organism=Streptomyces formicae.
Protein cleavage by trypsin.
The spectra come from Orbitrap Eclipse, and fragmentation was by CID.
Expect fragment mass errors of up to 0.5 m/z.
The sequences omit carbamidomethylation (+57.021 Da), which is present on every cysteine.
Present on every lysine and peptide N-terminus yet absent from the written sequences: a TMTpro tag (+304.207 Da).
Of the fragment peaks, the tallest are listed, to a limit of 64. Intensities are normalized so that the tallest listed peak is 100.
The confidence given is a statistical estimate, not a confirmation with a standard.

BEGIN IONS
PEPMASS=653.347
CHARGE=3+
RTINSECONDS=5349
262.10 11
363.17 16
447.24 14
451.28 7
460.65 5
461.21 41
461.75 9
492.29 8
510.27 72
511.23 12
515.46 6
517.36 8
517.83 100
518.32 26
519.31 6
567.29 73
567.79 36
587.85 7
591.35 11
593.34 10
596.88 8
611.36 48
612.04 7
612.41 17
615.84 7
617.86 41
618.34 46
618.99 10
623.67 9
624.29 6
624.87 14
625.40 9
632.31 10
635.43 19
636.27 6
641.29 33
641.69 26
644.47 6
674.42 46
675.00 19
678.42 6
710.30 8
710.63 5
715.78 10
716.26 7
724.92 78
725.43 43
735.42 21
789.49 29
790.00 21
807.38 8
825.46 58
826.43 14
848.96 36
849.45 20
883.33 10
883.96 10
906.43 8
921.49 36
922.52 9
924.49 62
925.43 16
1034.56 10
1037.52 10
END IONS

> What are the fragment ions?
262.10: y2 +SR
363.17: y3 +T
510.27: y4 +F
611.36: y5 +T
710.30: y6 +V
825.46: y7 +D
924.49: y8 +V
1037.52: y9 +L
641.29: y11²⁺ +GW
591.35: b3 +QSA
678.42: b4 +S
735.42: b5 +G
921.49: b6 +W
1034.56: b7 +L
517.83: b7²⁺
567.29: b8²⁺ +V
624.87: b9²⁺ +D
674.42: b10²⁺ +V
724.92: b11²⁺ +T
848.96: b13²⁺ +FT
593.34: y5-H2O
807.38: y7-H2O
615.84: b9-H2O²⁺
789.49: b12-H2O²⁺
492.29: a2 or y4-H2O
511.23: y4 M+1
826.43: y7 M+1
922.52: b6 M+1
925.43: y8 M+1

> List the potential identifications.
QSASGWLVDVTFTSR 99%

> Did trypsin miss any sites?
No site was missed.